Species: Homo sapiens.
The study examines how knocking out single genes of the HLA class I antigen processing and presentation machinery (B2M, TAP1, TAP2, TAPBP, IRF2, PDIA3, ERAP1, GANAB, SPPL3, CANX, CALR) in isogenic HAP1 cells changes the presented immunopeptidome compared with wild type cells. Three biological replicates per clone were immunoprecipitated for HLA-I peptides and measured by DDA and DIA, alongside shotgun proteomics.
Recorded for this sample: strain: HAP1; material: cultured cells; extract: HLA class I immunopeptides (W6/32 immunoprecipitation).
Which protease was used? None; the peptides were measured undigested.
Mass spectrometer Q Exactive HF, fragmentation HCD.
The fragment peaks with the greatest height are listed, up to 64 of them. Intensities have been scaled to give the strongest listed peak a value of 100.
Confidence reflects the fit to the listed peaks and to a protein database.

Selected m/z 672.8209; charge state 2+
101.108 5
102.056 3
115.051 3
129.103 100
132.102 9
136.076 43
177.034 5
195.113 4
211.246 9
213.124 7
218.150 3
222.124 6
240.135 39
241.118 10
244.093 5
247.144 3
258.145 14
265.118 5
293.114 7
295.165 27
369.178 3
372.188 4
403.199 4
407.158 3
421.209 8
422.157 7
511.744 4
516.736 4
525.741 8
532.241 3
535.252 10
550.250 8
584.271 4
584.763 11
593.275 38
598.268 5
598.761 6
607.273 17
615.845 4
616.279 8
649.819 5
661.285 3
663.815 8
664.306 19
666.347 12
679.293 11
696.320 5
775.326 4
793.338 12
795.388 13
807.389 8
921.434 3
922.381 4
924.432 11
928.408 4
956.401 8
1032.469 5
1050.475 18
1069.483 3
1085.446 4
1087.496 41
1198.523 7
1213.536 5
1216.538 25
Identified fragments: 132.102 [y1], 295.165 [y2], 666.347 [y6], 795.388 [y7], 924.432 [y8], 1087.496 [y9], 1216.538 [y10], 258.145 [b2], 421.209 [b3], 550.250 [b4], 679.293 [b5], 807.389 [b6], 921.434 [b8], 1050.475 [b9], 525.741 [b9^2], 1213.536 [b10], 607.273 [b10^2], 1069.483 [y9-H2O], 1198.523 [y10-H2O], 240.135 [b2-H2O], 241.118 [b2-NH3], 403.199 [b3-H2O], 532.241 [b4-H2O], 661.285 [b5-H2O], 1032.469 [b9-H2O], 516.736 [b9-H2O^2], 598.268 [b10-H2O^2], 598.761 [b10-NH3^2], 101.108 [a1], 663.815 [precursor-H2O^2], 664.306 [precursor-NH3^2], 115.051 [internal GG], 244.093 [internal GGE], 265.118 [internal EY-CO], 293.114 [internal EY], 372.188 [internal EKGG], 407.158 [internal GGEY], 422.157 [internal EYE], 102.056 [imm E], 136.076 [imm Y]
Likeliest peptide: KEYEEKGGEYL
Probability: 0.99
Modifications: none | Chemical formula: C60H89N13O22 | Precursor error: +2.0 ppm | Bonds covered: 9 of 10 | Taxon: Homo sapiens | Measured neutral mass: 1343.627 Da